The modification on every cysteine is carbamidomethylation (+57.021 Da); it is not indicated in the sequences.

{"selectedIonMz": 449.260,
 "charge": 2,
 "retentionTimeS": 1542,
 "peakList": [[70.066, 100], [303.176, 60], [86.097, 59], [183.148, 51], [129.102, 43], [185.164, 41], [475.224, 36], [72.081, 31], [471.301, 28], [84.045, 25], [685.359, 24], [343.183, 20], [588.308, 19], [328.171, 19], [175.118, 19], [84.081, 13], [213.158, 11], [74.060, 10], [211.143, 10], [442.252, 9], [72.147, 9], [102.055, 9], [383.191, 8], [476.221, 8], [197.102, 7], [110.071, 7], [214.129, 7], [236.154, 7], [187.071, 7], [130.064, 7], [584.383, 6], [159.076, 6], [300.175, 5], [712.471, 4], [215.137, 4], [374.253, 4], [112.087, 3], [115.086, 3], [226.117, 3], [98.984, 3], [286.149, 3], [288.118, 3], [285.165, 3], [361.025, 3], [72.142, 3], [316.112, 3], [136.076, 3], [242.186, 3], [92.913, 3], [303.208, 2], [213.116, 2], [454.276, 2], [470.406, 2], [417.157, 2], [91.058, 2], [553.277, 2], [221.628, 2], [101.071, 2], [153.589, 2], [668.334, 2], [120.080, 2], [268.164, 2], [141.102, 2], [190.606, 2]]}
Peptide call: VLPIGDQR
Probability: 99%
PTMs: none
Elemental formula: C39H68N12O12
Cleavages seen: 5 of 7
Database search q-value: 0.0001
Observed mass: 896.505 Da
Ions assigned: P immonium 70.07, V immonium 72.08, Q-NH3 immonium 84.05, L/I immonium 86.10, Q immonium 101.07, R-NH3 immonium 112.09, y1 175.12, int LP-CO 183.15, a2 185.16, int LP 211.14, b2 213.16, int PIG 268.16, y2-H2O 285.17, y2-NH3 286.15, y2 303.18, y6++ 343.18, int PIGD 383.19, y4 475.22, y5 588.31, y6-NH3 668.33, y6 685.36

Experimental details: The biological source of the sample is Nitrospira moscoviensis. Conditions of this sample: run type: fraction series; strain: M-1; genome: NZ_CP011801.1; material: cells; medium: NOB mineral salts medium with nitrite; setting: membrane bioreactor, steady state; extract: soluble protein fraction, high pH reversed-phase fractionated; fraction: high pH fraction 4. The digesting enzyme was trypsin. Instrument for these spectra: Q Exactive.